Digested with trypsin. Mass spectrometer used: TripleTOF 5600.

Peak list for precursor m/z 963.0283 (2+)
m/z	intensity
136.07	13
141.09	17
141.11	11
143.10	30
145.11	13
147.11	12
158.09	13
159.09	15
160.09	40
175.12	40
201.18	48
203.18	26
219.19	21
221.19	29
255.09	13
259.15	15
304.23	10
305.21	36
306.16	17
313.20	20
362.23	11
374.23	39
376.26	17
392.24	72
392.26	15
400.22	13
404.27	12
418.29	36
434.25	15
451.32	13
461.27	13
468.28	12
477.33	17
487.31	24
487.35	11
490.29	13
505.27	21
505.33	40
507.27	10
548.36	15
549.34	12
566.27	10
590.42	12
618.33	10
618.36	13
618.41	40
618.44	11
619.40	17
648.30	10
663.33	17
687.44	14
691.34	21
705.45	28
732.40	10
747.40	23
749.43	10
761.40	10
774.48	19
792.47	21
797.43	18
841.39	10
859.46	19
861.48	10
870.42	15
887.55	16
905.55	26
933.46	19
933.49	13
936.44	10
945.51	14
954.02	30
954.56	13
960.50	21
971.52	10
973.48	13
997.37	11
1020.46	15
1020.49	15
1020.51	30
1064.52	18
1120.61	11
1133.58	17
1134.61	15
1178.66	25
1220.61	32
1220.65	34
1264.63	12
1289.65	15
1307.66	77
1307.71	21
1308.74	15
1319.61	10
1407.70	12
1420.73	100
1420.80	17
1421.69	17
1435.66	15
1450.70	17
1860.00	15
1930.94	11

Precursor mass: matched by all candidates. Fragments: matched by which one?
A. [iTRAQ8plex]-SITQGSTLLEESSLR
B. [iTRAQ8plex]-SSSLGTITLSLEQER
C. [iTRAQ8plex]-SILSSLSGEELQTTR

C, namely [iTRAQ8plex]-SILSSLSGEELQTTR. Matching the b and y ions to the spectrum gives 5 for A, 2 for B and 19 for C.

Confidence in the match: 0.99
Annotated peaks:
  1420.73 y(13)
  1307.66 y(12)
  392.24 b(1)
  618.41 b(3)
  505.33 b(2)
  175.12 y(1)
  305.21 cleaved tag
  1220.61 y(11)
  954.02 precursor-H2O++
  705.45 b(4)
  905.55 b(6)
  1178.66 b(9)
  487.31 b(2)-H2O
  747.40 y(6)
  792.47 b(5)
  505.27 y(4)
  1307.71 b(10)
  774.48 b(5)-H2O
  933.46 y(8)
  477.33 a(2)
  1133.58 y(10)
  1420.80 b(11)
  887.55 b(6)-H2O
  1289.65 y(12)-H2O
  259.15 y(2)-NH3
  1020.49 y(9)
  687.44 b(4)-H2O
  158.09 y(1)-NH3
  618.36 y(5)
  590.42 a(3)